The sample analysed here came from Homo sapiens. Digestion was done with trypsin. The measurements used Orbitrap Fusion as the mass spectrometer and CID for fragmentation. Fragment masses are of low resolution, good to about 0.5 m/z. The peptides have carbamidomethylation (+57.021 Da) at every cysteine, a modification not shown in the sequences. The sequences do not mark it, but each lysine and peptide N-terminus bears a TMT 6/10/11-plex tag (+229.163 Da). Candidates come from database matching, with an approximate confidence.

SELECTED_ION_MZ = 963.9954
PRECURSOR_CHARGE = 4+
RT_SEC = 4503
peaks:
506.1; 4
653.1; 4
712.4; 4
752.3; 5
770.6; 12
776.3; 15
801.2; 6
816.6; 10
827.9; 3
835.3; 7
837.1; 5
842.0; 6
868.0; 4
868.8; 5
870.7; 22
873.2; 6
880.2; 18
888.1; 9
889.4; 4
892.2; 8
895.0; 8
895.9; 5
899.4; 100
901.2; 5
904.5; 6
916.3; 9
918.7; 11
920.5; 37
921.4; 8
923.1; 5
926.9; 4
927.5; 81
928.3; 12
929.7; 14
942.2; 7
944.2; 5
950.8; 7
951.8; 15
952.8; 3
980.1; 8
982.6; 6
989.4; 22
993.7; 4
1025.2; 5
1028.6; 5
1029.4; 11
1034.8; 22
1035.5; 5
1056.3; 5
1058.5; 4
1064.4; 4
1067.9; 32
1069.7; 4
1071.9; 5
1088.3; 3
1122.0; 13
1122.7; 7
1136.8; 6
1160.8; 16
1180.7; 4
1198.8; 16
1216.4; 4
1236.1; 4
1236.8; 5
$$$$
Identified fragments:
653.1: y5+
752.3: y6+ +V
889.4: y7+ +H
920.5: y24+++
770.6: b5+
982.6: b7+ +PD
816.6: b13++
929.7: b15++ +LI
993.7: b16++ +Q
1029.4: b17++ +A
880.2: b22+++
1034.8: b26+++
1067.9: b27+++ +V
1122.0: b28+++ +Y
Best match: VQLAEPDLEQAAHLIQALSNHEDVIHVYDNIE
Confidence: very strong, 99%
Modified residues: only the fixed ones
Elemental formula: C167[13C]4H267N44[15N]O56
Monoisotopic mass: 3851.9533 Da
Cleavages seen: 12 of 31
From protein: Translational activator of cytochrome c oxidase 1 (TACO1, Q9BSH4)
Location: 266-297
Organism: Homo sapiens
Order taken from the database: V1-E5, P6-D7, E9-H13, L18-E22, D23-I25, D29-E32